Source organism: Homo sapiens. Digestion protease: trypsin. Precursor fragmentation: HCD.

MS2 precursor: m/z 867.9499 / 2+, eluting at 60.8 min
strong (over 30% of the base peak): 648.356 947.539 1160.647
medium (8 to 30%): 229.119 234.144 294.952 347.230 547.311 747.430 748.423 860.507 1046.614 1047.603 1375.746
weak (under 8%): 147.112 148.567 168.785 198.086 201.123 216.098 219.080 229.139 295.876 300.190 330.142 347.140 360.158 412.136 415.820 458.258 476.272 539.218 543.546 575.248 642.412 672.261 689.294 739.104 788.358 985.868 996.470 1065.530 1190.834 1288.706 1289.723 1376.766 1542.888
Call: LDMSQNVSLVTAELSK (99%)
Mods: none
Matched intensity: 78%
Cleavages seen: 14 of 15
From protein: Equilibrative nucleoside transporter 1 (SLC29A1, Q99808)
Location: 43-58
Species: Homo sapiens
Observed mass: 1733.885 Da
Order not shown by the fragments: L1-D2
Assignments: y1 = 147.112; int(SQ-18) = 198.086; a2 = 201.123; int(SQ) = 216.098; int(MS) = 219.080; b2 = 229.119; y2 = 234.144; int(VSL) = 300.190; int(SQN) = 330.142; int(MSQ) = 347.140; y3 = 347.230; b3 = 360.158; y4-18 = 458.258; y4 = 476.272; y5 = 547.311; b5 = 575.248; y6 = 648.356; b6-17 = 672.261; b6 = 689.294; y7 = 747.430; b7 = 788.358; y8 = 860.507; y9 = 947.539; y10 = 1046.614; y11 = 1160.647; y12 = 1288.706; y13 = 1375.746